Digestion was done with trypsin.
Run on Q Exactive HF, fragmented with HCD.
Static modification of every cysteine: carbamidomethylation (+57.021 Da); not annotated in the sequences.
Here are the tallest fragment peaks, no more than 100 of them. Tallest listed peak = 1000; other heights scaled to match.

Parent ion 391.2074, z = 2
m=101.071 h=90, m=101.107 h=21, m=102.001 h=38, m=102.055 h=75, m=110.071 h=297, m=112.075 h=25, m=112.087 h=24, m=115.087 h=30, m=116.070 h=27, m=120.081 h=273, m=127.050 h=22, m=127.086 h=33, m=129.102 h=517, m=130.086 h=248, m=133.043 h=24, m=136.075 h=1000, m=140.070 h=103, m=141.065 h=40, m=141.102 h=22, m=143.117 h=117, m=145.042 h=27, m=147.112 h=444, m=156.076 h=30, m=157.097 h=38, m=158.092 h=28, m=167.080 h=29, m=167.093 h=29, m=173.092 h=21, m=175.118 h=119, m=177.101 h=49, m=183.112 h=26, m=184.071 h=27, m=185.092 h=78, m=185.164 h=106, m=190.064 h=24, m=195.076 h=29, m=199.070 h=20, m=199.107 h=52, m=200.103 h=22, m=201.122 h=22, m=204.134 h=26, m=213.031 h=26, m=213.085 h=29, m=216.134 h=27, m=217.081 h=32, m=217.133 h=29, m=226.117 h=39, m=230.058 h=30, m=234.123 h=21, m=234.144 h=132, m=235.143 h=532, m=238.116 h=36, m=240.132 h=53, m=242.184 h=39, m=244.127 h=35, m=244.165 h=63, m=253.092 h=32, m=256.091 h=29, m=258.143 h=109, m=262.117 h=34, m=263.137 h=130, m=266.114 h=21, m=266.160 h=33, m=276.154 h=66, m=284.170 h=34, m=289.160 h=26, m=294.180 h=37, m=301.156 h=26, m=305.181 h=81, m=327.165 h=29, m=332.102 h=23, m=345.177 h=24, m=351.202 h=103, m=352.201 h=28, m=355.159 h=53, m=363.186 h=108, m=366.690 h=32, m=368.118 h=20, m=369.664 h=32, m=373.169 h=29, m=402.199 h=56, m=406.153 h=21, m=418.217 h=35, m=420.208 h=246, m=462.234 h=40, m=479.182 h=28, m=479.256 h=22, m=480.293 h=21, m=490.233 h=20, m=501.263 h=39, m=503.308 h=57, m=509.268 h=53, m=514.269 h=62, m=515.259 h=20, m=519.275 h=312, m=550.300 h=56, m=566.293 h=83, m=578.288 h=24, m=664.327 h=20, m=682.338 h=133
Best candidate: VYVGSEK (confident, 99%)
Modifications: none
Theoretical neutral mass: 780.4018 Da
Bonds covered: 6 of 6
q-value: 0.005
Order not fixed by the main ion series: none
Annotation:
101.107: immonium K
102.055: immonium E
129.102: y1-H2O
130.086: y1-NH3
136.075: immonium Y
147.112: y1
157.097: internal VG
199.070: internal SE-H2O
217.081: internal SE
226.117: internal VGS-H2O
235.143: a2
244.127: internal VGS
258.143: y2-H2O
263.137: b2
276.154: y2
345.177: y3-H2O
363.186: y3
373.169: internal VGSE
402.199: y4-H2O
420.208: y4
501.263: y5-H2O
519.275: y5
664.327: y6-H2O
682.338: y6